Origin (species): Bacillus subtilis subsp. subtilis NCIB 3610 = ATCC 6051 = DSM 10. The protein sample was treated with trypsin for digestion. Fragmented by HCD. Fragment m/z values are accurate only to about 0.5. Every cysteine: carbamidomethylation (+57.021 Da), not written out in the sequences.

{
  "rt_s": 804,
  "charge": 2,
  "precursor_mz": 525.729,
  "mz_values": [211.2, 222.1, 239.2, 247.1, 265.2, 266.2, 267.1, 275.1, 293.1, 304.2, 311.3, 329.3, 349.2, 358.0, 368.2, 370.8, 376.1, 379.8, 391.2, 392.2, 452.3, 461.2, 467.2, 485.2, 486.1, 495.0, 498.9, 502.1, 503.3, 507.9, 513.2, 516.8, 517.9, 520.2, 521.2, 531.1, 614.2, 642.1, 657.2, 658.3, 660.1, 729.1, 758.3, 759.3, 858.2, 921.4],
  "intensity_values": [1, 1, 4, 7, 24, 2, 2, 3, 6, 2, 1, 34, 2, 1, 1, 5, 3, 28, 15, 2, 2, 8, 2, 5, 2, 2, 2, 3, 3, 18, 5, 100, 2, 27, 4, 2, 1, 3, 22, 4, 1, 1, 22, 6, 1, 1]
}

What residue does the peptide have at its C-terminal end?
R, that is, arginine.

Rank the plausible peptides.
EYTHESER (confidence 0.99)

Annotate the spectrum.
265.2 -> a2 | 275.1 -> b2-H2O | 293.1 -> b2 | 329.3 -> y5^2 | 376.1 -> b3-H2O | 379.8 -> y6^2 | 391.2 -> y3 | 392.2 -> y3+i | 461.2 -> y7^2 | 502.1 -> y4-H2O | 513.2 -> b4-H2O | 516.8 -> precursor-H2O^2 | 520.2 -> y4 | 521.2 -> y4+i | 531.1 -> b4 | 642.1 -> b5-H2O | 657.2 -> y5 | 658.3 -> y5+i | 758.3 -> y6 | 759.3 -> y6+i

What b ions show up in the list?
b2 and b4.

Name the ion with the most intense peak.
Ion precursor-H2O^2 is the peak at m/z 516.8: the whole peptide after loss of water.

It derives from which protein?
Putative sodium/proton-dependent alanine carrier protein YrbD (yrbD, O32060), residues 475 to 482.

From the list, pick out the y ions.
y3, y4, y5, y6 and y7.